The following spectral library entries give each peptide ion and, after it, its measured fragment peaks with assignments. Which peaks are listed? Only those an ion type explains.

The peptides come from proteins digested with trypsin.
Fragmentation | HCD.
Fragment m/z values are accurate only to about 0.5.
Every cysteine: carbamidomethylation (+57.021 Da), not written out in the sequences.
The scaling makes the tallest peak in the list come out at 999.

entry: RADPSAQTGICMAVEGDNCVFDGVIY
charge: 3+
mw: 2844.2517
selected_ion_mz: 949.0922
mz: [997.71, 343.22, 295.24, 726.47, 998.74, 1157.78, 827.48, 598.35, 579.30, 182.12, 969.64, 884.61, 1017.68, 570.34, 1158.67, 1458.89, 1288.76, 599.37, 680.30, 727.32, 499.40, 937.50]
intensity: [999, 851, 642, 593, 578, 511, 450, 400, 398, 376, 342, 307, 229, 210, 192, 189, 171, 156, 145, 143, 130, 120]
ann: ["b(10)", "b(3)", "y(2)", "b(7)", "b(10)+i", "b(11)", "b(8)", "b(6)", "b(11)^2", "y(1)", "a(10)", "b(9)", "b(19)^2", "a(6) or b(11)-18^2", "b(11)+i", "b(14)", "b(12)", "b(6)+i", "b(13)^2", "b(7)+i", "b(10)^2 or a(5)", "b(18)^2"]
Reliability: very high, 99%

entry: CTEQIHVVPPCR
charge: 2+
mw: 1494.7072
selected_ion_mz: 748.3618
mz: [529.37, 864.58, 519.32, 769.46, 262.12, 530.31, 628.44, 175.15, 865.55, 727.51, 512.25, 501.34, 373.20, 868.61, 391.18, 977.66, 133.13, 741.42, 770.47, 1105.72, 629.43, 432.16, 967.66, 632.38, 415.24, 513.25, 869.44, 520.14, 317.28]
intensity: [999, 689, 424, 421, 347, 330, 292, 292, 287, 272, 252, 225, 215, 211, 208, 178, 170, 161, 152, 145, 133, 124, 110, 110, 107, 100, 74, 72, 67]
ann: ["y(4)", "y(7)", "b(4)", "b(6)", "b(2)", "y(4)+i", "y(5)", "y(1)", "y(7)+i", "y(6)", "y(4)-17", "b(4)-18", "b(3)-18", "b(7)", "b(3)", "y(8)", "a(1)", "a(6)", "b(6)+i", "y(9)", "y(5)+i", "y(3)", "b(8)", "b(5)", "y(3)-17", "y(4)-17+i", "b(7)+i", "b(4)+i", "y(2)-18"]
Reliability: very high, 99%